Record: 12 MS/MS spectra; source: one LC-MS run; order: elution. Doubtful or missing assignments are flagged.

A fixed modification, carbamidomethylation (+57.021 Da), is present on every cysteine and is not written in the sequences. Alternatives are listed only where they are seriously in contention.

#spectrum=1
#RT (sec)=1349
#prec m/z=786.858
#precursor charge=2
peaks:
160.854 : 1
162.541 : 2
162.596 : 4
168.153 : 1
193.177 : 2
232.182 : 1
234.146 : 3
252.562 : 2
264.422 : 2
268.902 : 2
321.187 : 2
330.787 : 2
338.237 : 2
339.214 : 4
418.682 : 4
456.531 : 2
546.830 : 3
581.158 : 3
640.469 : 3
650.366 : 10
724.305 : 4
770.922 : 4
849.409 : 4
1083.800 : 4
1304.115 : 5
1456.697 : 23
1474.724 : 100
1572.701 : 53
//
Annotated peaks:
234.146 → y2 +SK
849.409 → y8
724.305 → b6
339.214 → b3-H3PO4
1572.701 → precursor
Potential peptides:
#1 RLS(+79.97)SAEPMGTQTSK (prob. 0.35)
#2 RLSS(+79.97)AEPMGTQTSK (prob. 0.20)
Observed mass: 1571.701 Da

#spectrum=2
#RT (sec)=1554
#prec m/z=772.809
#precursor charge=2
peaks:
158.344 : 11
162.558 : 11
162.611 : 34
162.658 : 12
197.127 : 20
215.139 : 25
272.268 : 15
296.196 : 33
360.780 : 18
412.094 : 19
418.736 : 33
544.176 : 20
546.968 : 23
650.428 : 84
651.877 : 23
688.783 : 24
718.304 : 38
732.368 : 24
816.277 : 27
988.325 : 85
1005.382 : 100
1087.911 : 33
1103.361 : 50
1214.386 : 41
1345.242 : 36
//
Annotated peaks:
816.277 → y8
988.325 → y10 +GD
1103.361 → y11 +D
215.139 → b2 +LT
718.304 → y8-H3PO4
1005.382 → y11-H3PO4
1214.386 → y12-NH3
197.127 → b2-H2O
296.196 → b3-H2O
Potential peptides:
#1 LTVQDGDGDSGGES(+79.97)K (prob. 0.60)
#2 LTVQDGDGDS(+79.97)GGESK (prob. 0.30)
Observed mass: 1543.603 Da

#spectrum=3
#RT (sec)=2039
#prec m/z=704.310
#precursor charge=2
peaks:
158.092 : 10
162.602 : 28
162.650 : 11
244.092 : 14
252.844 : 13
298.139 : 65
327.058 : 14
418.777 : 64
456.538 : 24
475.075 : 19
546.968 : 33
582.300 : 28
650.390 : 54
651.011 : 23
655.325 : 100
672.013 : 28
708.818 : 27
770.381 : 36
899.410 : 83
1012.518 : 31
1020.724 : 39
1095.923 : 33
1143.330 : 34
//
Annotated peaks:
582.300 → y6
770.381 → y8 +TS
899.410 → y9 +E
1012.518 → y10 +L
298.139 → b3-H3PO4
655.325 → precursor-H3PO4++
Potential peptides:
#1 S(+79.97)LDLETSPHSGGK (prob. 0.90)
Mods: phosphorylation on S1
Elemental formula: C55H91N16O25P
Share of listed intensity explained: 42%
Observed mass: 1406.605 Da

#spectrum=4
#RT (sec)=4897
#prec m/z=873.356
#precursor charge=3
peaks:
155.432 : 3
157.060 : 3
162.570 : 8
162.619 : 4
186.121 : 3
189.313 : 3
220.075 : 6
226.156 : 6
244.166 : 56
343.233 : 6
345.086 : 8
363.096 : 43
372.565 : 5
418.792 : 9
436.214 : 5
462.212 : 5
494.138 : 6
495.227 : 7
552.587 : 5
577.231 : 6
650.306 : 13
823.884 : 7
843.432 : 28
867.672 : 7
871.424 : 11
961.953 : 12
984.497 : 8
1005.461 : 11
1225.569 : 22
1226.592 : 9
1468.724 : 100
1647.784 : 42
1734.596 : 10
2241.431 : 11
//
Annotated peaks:
244.166 → y2 +PK
343.233 → y3 +V
1468.724 → y13
961.953 → y17++
363.096 → b3 +CSD
494.138 → b4 +M
226.156 → y2-H2O
345.086 → b3-H2O
220.075 → a2
867.672 → precursor-NH3+++
Potential peptides:
#1 CSDMSDLSSS(+79.97)PPGPYHQDAYVPK (prob. 0.60)
#2 CSDMSDLS(+79.97)SSPPGPYHQDAYVPK (prob. 0.15)
#3 CSDMSDLSS(+79.97)SPPGPYHQDAYVPK (prob. 0.05)
Observed mass: 2617.046 Da

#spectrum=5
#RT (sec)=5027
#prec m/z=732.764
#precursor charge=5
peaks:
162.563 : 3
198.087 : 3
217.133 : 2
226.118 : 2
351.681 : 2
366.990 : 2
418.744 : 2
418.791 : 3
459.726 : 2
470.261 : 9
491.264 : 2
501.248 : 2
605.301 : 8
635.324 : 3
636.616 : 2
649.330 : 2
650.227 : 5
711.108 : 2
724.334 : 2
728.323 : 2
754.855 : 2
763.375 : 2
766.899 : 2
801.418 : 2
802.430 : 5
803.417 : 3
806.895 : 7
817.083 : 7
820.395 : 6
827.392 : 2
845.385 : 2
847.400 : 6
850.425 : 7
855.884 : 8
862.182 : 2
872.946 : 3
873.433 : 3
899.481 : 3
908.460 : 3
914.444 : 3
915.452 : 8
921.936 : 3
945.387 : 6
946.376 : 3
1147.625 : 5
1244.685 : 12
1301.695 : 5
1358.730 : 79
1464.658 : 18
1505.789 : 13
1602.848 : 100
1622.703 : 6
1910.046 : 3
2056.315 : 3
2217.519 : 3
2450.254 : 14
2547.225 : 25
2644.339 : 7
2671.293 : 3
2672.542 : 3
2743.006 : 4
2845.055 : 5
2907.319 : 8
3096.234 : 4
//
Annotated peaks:
1147.625 → y10
1244.685 → y11 +P
1301.695 → y12 +G
1358.730 → y13 +G
1505.789 → y14 +F
1602.848 → y15 +P
2547.225 → y24
763.375 → b10
820.395 → b11 +G
198.087 → b3-H2O
766.899 → b18-H2O++
226.118 → internal PQ
491.264 → internal PGPPAA
Potential peptides:
#1 GSAPGPPAAGGPPVPSRPGAS(+79.97)PDPFGGPPPQVPSRPNR (prob. 0.65)
#2 GSAPGPPAAGGPPVPS(+79.97)RPGASPDPFGGPPPQVPSRPNR (prob. 0.20)
Observed mass: 3658.784 Da

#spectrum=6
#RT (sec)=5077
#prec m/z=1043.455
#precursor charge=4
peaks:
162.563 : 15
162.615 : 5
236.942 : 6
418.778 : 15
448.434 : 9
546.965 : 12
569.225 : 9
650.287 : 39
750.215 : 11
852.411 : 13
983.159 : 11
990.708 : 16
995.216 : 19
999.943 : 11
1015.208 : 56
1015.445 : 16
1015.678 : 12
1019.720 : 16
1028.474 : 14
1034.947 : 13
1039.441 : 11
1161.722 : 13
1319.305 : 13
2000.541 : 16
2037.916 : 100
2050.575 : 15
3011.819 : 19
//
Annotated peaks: none made
Potential peptides: unidentified
Observed mass: 4169.791 Da

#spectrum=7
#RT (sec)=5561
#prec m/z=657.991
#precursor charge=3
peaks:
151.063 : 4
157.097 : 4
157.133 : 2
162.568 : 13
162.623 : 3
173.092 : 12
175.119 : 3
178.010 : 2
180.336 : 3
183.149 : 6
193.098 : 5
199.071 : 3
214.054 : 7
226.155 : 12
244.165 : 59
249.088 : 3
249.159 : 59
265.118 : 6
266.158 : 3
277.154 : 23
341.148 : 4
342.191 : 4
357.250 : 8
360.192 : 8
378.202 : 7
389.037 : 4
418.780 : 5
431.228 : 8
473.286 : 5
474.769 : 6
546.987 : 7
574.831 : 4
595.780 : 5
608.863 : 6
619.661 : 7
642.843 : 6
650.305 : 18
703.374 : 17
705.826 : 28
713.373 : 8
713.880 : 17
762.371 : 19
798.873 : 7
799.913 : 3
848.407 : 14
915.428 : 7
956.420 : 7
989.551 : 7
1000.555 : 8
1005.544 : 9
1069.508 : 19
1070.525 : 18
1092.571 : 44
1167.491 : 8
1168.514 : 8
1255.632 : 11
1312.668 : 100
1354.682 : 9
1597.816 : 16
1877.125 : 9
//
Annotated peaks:
244.165 → y2 +PK
357.250 → y3 +L
595.780 → y11++
705.826 → y13++ +GY
762.371 → y14++ +I
848.407 → y16++ +TA
277.154 → b2 +LY
378.202 → b3 +T
226.155 → y2-H2O
474.769 → y9-H3PO4++
1005.544 → y10-H3PO4
1092.571 → y11-H3PO4
1255.632 → y12-H3PO4
1312.668 → y13-H3PO4
713.373 → y14-H3PO4++
360.192 → b3-H2O
431.228 → b4-H2O
249.159 → a2
173.092 → internal TA
265.118 → internal YT
Potential peptides:
#1 LYTAIGYSGSS(+79.97)HNLALPK (prob. 0.55)
#2 LYTAIGYSGS(+79.97)SHNLALPK (prob. 0.40)
Observed mass: 1970.951 Da

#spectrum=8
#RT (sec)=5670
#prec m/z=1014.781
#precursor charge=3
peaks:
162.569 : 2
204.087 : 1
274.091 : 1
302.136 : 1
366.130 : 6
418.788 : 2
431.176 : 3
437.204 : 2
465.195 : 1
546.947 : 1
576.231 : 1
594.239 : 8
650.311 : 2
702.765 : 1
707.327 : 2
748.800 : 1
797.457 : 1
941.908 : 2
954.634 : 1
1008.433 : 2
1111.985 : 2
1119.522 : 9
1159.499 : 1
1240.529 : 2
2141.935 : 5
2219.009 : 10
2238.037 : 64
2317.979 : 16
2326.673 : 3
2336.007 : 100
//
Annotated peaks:
941.908 → y17++
2141.935 → y20 +SAT
2336.007 → y22 +PP
366.130 → b3 +YSD
465.195 → b4 +V
594.239 → b5 +E
707.327 → b6 +I
797.457 → y8-H3PO4
2238.037 → y22-H3PO4
2317.979 → y22-H2O
1119.522 → y22-H3PO4++
1159.499 → y22-H2O++
576.231 → b5-H2O
437.204 → a4
302.136 → internal SDV
431.176 → internal SDVE
Potential peptides:
#1 YSDVEIPPSATGYSYAEDSDSGARS(+79.97)PLK (prob. 0.70)
#2 YSDVEIPPSATGYSYAEDSDS(+79.97)GARSPLK (prob. 0.10)
Observed mass: 3041.321 Da

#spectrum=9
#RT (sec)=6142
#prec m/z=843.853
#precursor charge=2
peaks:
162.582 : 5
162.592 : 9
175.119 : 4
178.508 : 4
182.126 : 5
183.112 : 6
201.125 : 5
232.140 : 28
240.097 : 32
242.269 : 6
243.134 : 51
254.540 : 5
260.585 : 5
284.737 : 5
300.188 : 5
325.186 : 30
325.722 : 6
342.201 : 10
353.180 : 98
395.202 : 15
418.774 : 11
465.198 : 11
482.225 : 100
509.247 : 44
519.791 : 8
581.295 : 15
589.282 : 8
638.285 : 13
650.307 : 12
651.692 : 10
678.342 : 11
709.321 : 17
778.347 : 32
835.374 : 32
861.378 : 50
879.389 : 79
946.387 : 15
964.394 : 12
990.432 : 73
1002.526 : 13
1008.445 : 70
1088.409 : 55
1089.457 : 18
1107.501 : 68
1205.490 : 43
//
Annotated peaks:
175.119 → y1 +R
232.140 → y2 +G
395.202 → y3 +Y
509.247 → y4 +N
638.285 → y5 +E
709.321 → y6 +A
1205.490 → y10
240.097 → b2 +(-17.03)-QQ
353.180 → b3 +L
482.225 → b4 +E
581.295 → b5 +V
778.347 → y7-H3PO4
879.389 → y8-H3PO4
1008.445 → y9-H3PO4
1088.409 → y9-H2O
1107.501 → y10-H3PO4
465.198 → b4-NH3
325.186 → a3
243.134 → internal LE
342.201 → internal LEV
Potential peptides:
#1 (-17.03)-QQLEVETS(+79.97)AENYGR (prob. 0.98)
Mods: cyclisation to pyroglutamate on the N-terminus and phosphorylation on S8
Elemental formula: C67H104N19O30P
Share of listed intensity explained: 71%
Observed mass: 1685.691 Da

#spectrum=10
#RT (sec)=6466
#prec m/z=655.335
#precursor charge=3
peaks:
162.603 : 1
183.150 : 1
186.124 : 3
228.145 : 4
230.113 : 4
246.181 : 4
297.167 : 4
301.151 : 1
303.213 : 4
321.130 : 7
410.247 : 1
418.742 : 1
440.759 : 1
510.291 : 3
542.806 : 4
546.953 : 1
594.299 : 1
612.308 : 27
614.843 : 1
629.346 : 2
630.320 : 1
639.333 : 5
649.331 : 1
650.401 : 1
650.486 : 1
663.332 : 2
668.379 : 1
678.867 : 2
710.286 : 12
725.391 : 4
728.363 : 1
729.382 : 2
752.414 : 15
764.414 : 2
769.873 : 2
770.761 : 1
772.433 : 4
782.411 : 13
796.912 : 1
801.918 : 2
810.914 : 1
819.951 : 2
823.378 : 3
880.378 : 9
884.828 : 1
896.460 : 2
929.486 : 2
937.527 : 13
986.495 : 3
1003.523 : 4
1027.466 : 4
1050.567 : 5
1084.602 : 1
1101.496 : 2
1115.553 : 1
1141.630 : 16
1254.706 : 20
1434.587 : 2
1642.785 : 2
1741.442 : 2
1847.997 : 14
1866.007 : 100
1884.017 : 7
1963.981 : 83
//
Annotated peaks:
246.181 → y2 +VK
510.291 → y4 +TY
639.333 → y5 +E
752.414 → y6 +L
440.759 → y7++ +K
937.527 → y8 +G
1084.602 → y9 +F
542.806 → y9++
1141.630 → y10 +G
1254.706 → y11 +I
228.145 → b2 +RA
710.286 → b6
1027.466 → b9 +IGF
663.332 → b12++ +GKL
297.167 → b3-H3PO4
410.247 → b4-H3PO4
612.308 → b6-H3PO4
725.391 → b7-H3PO4
782.411 → b8-H3PO4
929.486 → b9-H3PO4
986.495 → b10-H3PO4
678.867 → b13-H3PO4++
810.914 → b15-H3PO4++
649.331 → precursor-H2O+++
1963.981 → precursor
186.124 → internal GK
Potential peptides:
#1 RAS(+79.97)LSDIGFGKLETYVK (prob. 0.90)
#2 RASLS(+79.97)DIGFGKLETYVK (prob. 0.05)
Mods: phosphorylation on S3
Elemental formula: C85H139N22O29P
Share of listed intensity explained: 55%
Observed mass: 1962.983 Da

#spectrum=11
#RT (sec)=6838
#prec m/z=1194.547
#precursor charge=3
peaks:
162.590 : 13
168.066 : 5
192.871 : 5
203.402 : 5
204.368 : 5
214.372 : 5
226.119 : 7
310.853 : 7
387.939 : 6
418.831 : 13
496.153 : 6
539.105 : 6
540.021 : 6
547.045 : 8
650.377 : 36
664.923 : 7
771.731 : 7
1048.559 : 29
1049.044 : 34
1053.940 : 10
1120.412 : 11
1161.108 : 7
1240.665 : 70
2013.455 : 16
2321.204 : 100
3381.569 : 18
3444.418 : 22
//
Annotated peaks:
1240.665 → y10
1048.559 → y19++
2321.204 → y21 +PQ
1161.108 → y21++
226.119 → internal PQ
Potential peptides:
#1 QSS(+79.97)MDAEGNFNPQPADTSSVVVPEKLDHFINK (prob. 0.30)
#2 QS(+79.97)SMDAEGNFNPQPADTSSVVVPEKLDHFINK (prob. 0.30)
Observed mass: 3580.619 Da

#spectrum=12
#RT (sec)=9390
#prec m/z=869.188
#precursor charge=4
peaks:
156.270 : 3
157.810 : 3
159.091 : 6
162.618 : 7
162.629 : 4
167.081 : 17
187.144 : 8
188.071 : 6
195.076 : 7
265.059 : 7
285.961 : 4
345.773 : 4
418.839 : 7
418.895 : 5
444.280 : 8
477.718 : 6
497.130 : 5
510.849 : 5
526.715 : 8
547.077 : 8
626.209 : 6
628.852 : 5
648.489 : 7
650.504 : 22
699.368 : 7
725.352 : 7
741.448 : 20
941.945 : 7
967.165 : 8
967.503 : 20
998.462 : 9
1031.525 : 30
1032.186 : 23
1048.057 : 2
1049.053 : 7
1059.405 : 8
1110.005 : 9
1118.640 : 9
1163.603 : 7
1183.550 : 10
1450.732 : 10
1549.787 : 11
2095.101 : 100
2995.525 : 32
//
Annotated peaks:
444.280 → y4
741.448 → y7 +PSL
1118.640 → y10 +MFV
2095.101 → y19
1048.057 → y19++
2995.525 → y27
187.144 → a2
265.059 → internal PS(+79.97)
Potential peptides:
#1 TLPS(+79.97)PPPEETHLPMVTPNLSHMFVPSLPSLK (prob. 0.45)
#2 T(+79.97)LPSPPPEETHLPMVTPNLSHMFVPSLPSLK (prob. 0.10)
Observed mass: 3472.723 Da

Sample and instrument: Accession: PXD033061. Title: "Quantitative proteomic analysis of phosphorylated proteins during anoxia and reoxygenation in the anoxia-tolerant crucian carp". Sample from Carassius carassius. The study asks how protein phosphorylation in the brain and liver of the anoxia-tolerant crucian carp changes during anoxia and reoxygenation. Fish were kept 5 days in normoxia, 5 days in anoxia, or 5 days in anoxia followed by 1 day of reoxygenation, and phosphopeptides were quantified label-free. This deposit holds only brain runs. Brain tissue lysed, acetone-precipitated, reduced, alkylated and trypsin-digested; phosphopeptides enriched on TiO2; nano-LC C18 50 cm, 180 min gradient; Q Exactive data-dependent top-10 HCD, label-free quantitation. enzyme=trypsin. Acquired on Q Exactive.